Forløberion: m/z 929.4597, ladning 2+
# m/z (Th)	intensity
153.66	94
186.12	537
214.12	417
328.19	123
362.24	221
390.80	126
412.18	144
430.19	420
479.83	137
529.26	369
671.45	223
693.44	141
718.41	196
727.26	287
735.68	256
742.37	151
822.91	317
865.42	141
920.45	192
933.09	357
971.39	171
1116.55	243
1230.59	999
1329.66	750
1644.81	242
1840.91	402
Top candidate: NVTDVVNTC[+57.0215]HDAGISKK (90%)
Modifications: carbamidomethylation on C9 | Error: -0.1 ppm | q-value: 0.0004 | Protein: RNA-splicing ligase RtcB homolog (RTCB, Q9Y3I0) | Observed mass: 1856.905 Da
Assigned peaks: 362.24 [y(3) +SKK], 718.41 [y(7)], 1116.55 [y(10) +TC[+57.0215]H], 1230.59 [y(11) +N], 1329.66 [y(12) +V], 1644.81 [y(15) +TDV], 822.91 [y(15)++], 214.12 [b(2) +NV], 430.19 [b(4) +TD], 529.26 [b(5) +V], 742.37 [b(7) +VN], 412.18 [b(4)-H2O], 186.12 [a(2)]

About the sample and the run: Sample source (organism): Homo sapiens. Conditions of this sample: strain: HTR-8/SVneo; material: cell lysate; treatment: anti-HA immunoprecipitation; extract: anti-HA immunoprecipitate, in-gel tryptic digest. Enzyme used for proteolysis: trypsin. Spectra from Orbitrap Eclipse. The software merged each recognised isotope cluster into one peak at charge 1.